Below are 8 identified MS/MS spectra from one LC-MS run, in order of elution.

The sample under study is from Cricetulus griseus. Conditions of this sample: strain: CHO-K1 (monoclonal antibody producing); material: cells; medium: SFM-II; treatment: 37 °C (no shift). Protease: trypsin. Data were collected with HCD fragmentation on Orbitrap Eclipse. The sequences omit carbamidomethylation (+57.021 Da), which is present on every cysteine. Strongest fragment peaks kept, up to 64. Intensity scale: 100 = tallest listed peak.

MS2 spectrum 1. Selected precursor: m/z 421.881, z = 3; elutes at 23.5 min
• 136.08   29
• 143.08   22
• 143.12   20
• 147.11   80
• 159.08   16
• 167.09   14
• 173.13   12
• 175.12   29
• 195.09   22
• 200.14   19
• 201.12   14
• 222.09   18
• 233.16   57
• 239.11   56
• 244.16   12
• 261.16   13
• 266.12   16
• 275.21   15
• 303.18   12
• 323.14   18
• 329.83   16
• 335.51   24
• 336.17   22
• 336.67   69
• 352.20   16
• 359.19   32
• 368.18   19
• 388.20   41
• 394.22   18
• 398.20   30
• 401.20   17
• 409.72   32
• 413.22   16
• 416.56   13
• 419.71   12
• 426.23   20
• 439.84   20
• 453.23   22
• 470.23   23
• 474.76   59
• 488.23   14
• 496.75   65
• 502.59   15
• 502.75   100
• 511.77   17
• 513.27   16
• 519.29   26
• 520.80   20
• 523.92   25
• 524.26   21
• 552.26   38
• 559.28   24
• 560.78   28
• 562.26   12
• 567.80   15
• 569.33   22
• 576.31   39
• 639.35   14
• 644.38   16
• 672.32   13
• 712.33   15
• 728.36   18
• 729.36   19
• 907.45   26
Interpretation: THLSLSHEPDK
Assignment confidence: 0.99
PTMs: none
Elemental formula: C54H86N16O19
Theoretical neutral mass: 1262.6255 Da
Backbone bonds with an ion: 6 of 10
Protein match: Monofunctional C1-tetrahydrofolate synthase, mitochondrial (Mthfd1l, G3GU10)
Peak labels: 147.11 y1; 359.19 y3; 712.33 y6; 513.27 y9++; 239.11 b2; 352.20 b3; 639.35 b6; 453.23 b8++; 559.28 b10++; 470.23 y4-H2O

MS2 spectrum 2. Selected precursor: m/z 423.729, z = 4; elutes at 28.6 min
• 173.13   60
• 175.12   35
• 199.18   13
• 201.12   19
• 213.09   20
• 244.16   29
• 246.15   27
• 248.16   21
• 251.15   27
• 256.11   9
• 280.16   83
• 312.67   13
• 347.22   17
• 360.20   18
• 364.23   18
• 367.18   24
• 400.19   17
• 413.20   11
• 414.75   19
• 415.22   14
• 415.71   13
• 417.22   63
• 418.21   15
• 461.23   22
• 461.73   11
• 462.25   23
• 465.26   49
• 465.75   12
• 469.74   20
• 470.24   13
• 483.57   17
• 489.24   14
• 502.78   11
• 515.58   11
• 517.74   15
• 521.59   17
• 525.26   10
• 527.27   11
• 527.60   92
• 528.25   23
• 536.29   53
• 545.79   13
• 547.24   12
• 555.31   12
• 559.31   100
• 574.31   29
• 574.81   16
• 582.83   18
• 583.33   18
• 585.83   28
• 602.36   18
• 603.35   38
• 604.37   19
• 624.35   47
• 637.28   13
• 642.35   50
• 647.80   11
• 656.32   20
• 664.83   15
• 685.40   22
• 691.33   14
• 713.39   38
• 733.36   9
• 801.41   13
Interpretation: ILHGLSRPESGQGNAR
Assignment confidence: 0.90
PTMs: none
Elemental formula: C70H118N26O23
Theoretical neutral mass: 1690.8863 Da
Backbone bonds with an ion: 7 of 15
Protein match: TELO2 interacting protein 2 (Tti2, A0A8C2M6D1)
Peak labels: 175.12 y1; 246.15 y2; 360.20 y3; 417.22 y4; 664.83 y13++; 733.36 y14++; 489.24 y14+++; 364.23 b3; 574.31 b11++; 400.19 y4-NH3; 528.25 y5-NH3; 656.32 y13-NH3++; 603.35 b6-H2O; 199.18 a2

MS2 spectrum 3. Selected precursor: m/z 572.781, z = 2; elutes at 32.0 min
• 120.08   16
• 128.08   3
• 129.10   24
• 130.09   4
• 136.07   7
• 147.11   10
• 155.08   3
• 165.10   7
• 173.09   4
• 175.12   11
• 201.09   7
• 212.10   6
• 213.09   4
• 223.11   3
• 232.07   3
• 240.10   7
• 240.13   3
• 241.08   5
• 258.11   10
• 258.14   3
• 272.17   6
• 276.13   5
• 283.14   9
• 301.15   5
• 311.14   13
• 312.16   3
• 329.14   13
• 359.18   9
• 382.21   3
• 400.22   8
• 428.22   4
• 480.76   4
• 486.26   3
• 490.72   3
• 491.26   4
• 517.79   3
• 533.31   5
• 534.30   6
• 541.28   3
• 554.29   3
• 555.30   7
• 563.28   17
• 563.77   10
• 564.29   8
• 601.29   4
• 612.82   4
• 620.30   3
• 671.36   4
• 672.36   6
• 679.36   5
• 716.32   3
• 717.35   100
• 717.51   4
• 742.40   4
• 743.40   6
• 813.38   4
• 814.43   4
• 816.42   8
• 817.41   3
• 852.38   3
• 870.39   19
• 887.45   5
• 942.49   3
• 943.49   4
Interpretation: EGAAVPEASASR
Assignment confidence: 0.99
PTMs: none
Elemental formula: C46H77N15O19
Theoretical neutral mass: 1143.5520 Da
Backbone bonds with an ion: 6 of 11
Protein match: DNA mismatch repair protein (Msh6, A0A9J7JJD7)
Peak labels: 175.12 y1; 491.26 y5; 620.30 y6; 717.35 y7; 359.18 y7++; 816.42 y8; 887.45 y9; 258.11 b3; 329.14 b4; 428.22 b5; 240.10 b3-H2O; 311.14 b4-H2O; 301.15 a4; 400.22 a5; 563.77 p-H2O++; 173.09 internal EA-CO; 201.09 internal EA

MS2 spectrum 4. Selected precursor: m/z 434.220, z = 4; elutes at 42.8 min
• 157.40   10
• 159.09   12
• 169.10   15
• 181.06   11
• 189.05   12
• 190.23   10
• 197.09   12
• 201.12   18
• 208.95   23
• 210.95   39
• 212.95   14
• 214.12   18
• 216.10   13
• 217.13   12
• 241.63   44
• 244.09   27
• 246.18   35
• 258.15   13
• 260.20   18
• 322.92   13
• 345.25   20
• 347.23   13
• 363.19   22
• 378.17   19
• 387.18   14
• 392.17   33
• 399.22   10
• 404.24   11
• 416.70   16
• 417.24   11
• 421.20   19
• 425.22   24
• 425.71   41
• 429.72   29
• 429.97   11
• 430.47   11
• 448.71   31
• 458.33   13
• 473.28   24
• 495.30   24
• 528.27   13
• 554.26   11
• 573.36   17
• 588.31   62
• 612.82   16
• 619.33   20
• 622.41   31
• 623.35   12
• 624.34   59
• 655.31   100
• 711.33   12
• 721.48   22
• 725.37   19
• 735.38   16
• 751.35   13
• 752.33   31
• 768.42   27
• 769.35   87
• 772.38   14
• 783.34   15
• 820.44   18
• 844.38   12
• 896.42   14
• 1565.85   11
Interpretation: DRTHGSEIIHDLQGR
Assignment confidence: 0.90
PTMs: none
Elemental formula: C71H116N26O25
Theoretical neutral mass: 1732.8605 Da
Backbone bonds with an ion: 6 of 14
Peak labels: 473.28 y4; 588.31 y5; 725.37 y6; 363.19 y6++; 612.82 y11++; 783.34 b7; 392.17 b7++; 896.42 b8; 448.71 b8++; 421.20 b11+++; 820.44 y7-H2O; 429.72 p-H2O++++; 429.97 p-H2O++++ M+1
Likely co-fragmented peptide: VNTEFMK [z=2] - 214.12 b2; 425.22 y3; 554.26 y4; 655.31 y5; 769.35 y6

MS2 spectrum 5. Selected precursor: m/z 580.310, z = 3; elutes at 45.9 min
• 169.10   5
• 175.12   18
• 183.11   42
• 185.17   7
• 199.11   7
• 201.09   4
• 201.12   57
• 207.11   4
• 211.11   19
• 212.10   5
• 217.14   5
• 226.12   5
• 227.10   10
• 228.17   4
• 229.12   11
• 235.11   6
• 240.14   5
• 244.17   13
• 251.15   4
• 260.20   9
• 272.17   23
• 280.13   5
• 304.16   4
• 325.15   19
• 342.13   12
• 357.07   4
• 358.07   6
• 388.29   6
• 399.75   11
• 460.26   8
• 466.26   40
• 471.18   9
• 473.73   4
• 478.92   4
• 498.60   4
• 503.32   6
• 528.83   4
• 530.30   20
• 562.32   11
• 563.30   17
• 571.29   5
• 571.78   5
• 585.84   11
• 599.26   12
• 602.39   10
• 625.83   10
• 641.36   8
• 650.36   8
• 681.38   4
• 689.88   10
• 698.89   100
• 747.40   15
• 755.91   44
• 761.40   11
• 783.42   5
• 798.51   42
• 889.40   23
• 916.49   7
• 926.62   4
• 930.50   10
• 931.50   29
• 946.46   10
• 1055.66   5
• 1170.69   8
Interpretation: EVNPEDEKPVVDKLK
Assignment confidence: 0.99
PTMs: none
Elemental formula: C76H127N19O27
Theoretical neutral mass: 1737.9149 Da
Backbone bonds with an ion: 11 of 14
Peak labels: 260.20 y2; 388.29 y3; 503.32 y4; 602.39 y5; 798.51 y7; 399.75 y7++; 926.62 y8; 1055.66 y9; 1170.69 y10; 585.84 y10++; 650.36 y11++; 698.89 y12++; 466.26 y12+++; 755.91 y13++; 229.12 b2; 641.36 y11-H2O++; 689.88 y12-H2O++; 747.40 y13-NH3++; 211.11 b2-H2O; 325.15 b3-H2O; 201.12 a2; 199.11 internal PE-CO; 212.10 internal NP; 227.10 internal PE; 342.13 internal PED; 471.18 internal PEDE

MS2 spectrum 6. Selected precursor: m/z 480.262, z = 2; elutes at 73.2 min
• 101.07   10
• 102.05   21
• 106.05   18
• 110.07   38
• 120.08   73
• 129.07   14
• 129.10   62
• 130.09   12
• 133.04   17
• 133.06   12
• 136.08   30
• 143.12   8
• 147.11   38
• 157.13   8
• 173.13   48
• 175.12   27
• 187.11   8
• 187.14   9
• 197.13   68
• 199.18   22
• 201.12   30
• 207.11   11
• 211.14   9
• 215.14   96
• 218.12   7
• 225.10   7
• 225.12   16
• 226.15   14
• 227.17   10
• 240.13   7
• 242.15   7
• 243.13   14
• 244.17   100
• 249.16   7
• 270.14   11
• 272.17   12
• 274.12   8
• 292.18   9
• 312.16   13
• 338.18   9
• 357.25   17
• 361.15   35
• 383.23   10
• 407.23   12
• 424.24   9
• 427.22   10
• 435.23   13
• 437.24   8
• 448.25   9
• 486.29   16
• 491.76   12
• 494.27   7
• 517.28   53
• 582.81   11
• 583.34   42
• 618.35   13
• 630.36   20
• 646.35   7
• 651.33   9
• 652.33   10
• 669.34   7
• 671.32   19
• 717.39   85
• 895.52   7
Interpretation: EISLCIPK
Assignment confidence: 0.99
PTMs: only the fixed ones
Elemental formula: C42H74N10O13S
Theoretical neutral mass: 958.5158 Da
Backbone bonds with an ion: 6 of 7
Peak labels: 147.11 y1; 244.17 y2; 357.25 y3; 517.28 y4; 630.36 y5; 717.39 y6; 243.13 b2; 129.10 y1-H2O; 130.09 y1-NH3; 226.15 y2-H2O; 407.23 y7-NH3++; 225.12 b2-H2O; 312.16 b3-H2O; 102.05 a1; 215.14 a2; 361.15 internal SLC; 133.04 Imm-C(cam)

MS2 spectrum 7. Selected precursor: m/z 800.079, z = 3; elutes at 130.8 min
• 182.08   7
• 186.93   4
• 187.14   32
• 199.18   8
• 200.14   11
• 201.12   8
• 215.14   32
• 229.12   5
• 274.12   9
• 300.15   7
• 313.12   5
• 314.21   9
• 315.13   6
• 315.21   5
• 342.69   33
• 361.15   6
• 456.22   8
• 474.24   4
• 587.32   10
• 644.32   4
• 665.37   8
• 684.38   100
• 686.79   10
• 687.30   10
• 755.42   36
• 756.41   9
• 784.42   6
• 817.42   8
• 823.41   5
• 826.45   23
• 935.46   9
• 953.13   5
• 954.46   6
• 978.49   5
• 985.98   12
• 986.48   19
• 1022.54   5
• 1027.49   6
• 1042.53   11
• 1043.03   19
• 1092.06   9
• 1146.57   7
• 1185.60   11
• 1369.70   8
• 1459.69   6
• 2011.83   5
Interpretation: SWSLLEQMGLAGADLAAPGVQQR
Assignment confidence: 0.90
PTMs: none
Elemental formula: C104H168N30O33S
Theoretical neutral mass: 2397.2111 Da
Backbone bonds with an ion: 8 of 22
Peak labels: 684.38 y6; 342.69 y6++; 755.42 y7; 826.45 y8; 274.12 b2; 361.15 b3; 474.24 b4; 587.32 b5; 1459.69 b14; 456.22 b4-H2O; 201.12 internal SL; 229.12 internal DL; 300.15 internal ADL; 314.21 internal SLL; 315.13 internal AGAD

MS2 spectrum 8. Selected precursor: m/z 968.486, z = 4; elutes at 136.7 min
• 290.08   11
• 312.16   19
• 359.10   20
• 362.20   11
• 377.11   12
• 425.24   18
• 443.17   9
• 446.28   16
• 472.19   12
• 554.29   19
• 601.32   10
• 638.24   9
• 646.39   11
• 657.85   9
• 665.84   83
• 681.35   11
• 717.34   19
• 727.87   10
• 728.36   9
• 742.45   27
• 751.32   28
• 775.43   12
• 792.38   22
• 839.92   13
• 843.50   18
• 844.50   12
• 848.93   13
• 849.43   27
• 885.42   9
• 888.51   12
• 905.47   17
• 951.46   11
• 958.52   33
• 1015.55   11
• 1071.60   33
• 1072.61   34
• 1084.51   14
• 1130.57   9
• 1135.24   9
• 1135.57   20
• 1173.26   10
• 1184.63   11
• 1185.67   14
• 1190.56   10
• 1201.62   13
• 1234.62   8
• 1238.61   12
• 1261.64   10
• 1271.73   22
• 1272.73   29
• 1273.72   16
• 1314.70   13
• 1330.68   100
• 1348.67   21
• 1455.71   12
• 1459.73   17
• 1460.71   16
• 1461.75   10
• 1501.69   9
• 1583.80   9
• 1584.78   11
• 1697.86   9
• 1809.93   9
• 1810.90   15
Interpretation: ELSLAGNELRDEGAQLLCESLLEPGCQLESLWIK
Assignment confidence: 0.90
PTMs: only the fixed ones
Elemental formula: C167H272N44O57S2
Theoretical neutral mass: 3869.9179 Da
Backbone bonds with an ion: 10 of 33
Protein match: Ribonuclease inhibitor (Rnh1, A0A061IDQ0)
Peak labels: 446.28 y3; 646.39 y5; 775.43 y6; 888.51 y7; 1330.68 y11; 665.84 y11++; 1459.73 y12; 1455.71 b14; 728.36 b14++; 1583.80 b15; 792.38 b15++; 848.93 b16++; 1809.93 b17; 905.47 b17++; 1135.57 y19-H2O++; 1584.78 y27-H2O++; 312.16 b3-H2O; 425.24 b4-H2O; 839.92 b16-H2O++; 1084.51 b20-H2O++; 359.10 internal CES-H2O; 377.11 internal CES; 443.17 internal PGCQ